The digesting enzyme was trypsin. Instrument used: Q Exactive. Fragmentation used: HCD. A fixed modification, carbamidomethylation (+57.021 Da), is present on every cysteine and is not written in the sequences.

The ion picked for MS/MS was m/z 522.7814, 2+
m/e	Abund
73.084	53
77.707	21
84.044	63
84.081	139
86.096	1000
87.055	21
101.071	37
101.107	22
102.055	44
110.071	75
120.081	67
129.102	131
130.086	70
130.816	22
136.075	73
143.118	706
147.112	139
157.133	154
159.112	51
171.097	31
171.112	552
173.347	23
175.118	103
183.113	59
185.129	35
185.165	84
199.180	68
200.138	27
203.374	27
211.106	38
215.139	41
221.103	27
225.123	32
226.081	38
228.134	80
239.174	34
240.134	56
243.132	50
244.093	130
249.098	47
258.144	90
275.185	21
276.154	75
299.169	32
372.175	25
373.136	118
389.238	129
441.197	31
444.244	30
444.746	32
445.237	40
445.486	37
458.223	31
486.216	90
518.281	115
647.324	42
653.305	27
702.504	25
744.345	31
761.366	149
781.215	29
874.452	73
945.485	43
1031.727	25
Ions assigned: 147.112 y1 | 276.154 y2 | 389.238 y3 | 518.281 y4 | 647.324 y5 | 761.366 y6 | 874.452 y7 | 945.485 y8 | 171.112 b2 | 129.102 y1-H2O | 130.086 y1-NH3 | 258.144 y2-H2O | 744.345 y6-NH3 | 143.118 a2 | 157.133 AL-CO internal | 185.129 AL internal | 200.138 LN-CO internal | 215.139 EL-CO internal | 225.123 EL-H2O internal | 226.081 NE-H2O internal | 228.134 LN internal | 243.132 EL internal | 244.093 NE internal | 299.169 ALN internal | 372.175 EEL internal | 373.136 NEE internal | 486.216 LNEE internal | 84.044 Imm-E-H2O | 84.081 Imm-K-NH3 | 86.096 Imm-L/I | 87.055 Imm-N | 101.107 Imm-K | 102.055 Imm-E
Best candidate: VALNEELEK (very high)
Mods: none
Calculated monoisotopic mass: 1043.5499 Da
Precursor error: -1.6 ppm
Bonds covered: 8 of 8
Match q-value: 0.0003